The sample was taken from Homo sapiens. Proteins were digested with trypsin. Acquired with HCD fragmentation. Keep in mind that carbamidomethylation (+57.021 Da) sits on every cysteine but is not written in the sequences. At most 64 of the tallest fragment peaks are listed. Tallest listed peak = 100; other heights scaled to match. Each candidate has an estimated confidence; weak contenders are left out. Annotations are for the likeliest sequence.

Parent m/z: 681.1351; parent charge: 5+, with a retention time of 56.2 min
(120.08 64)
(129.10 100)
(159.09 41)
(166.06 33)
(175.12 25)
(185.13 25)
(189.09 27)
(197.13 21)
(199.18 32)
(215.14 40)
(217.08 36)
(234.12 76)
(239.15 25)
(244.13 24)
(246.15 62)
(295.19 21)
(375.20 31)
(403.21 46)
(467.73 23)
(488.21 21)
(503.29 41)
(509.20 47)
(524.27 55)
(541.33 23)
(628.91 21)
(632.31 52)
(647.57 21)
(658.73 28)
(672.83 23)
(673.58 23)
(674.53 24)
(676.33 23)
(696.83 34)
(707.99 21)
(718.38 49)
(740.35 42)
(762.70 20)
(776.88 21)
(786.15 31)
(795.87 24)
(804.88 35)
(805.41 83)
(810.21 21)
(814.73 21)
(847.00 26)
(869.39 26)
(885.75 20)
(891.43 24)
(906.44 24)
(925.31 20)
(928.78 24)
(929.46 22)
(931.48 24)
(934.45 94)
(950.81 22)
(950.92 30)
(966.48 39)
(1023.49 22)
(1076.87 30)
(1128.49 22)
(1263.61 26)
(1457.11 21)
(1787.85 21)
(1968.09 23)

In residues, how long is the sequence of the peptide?
Its length is 28 residues.

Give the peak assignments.
175.12 [y1 +R], 246.15 [y2 +A], 375.20 [y3 +E], 503.29 [y4 +K], 718.38 [y6 +SQ], 805.41 [y7 +S], 403.21 [y7^2+], 934.45 [y8 +E], 467.73 [y8^2+], 524.27 [y9^2+ +L], 1263.61 [y11 +SE], 632.31 [y11^2+], 696.83 [y12^2+ +Q(+0.98)], 740.35 [y13^2+ +S], 804.88 [y14^2+ +E], 869.39 [y15^2+ +E], 950.92 [y16^2+ +Y], 928.78 [y23^3+], 966.48 [y24^3+ +I], 628.91 [y26^5+ +DK], 931.48 [b8], 795.87 [y14-H2O^2+], 488.21 [b4-NH3], 234.12 [a2], 185.13 [internal LA], 189.09 [internal ES-CO], 217.08 [internal ES], 244.13 [internal DK], 120.08 [immonium F], 159.09 [immonium W]

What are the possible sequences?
{"NFDKILAEWKQKYEESQ(+0.98)SELESSQKEAR": "99%"}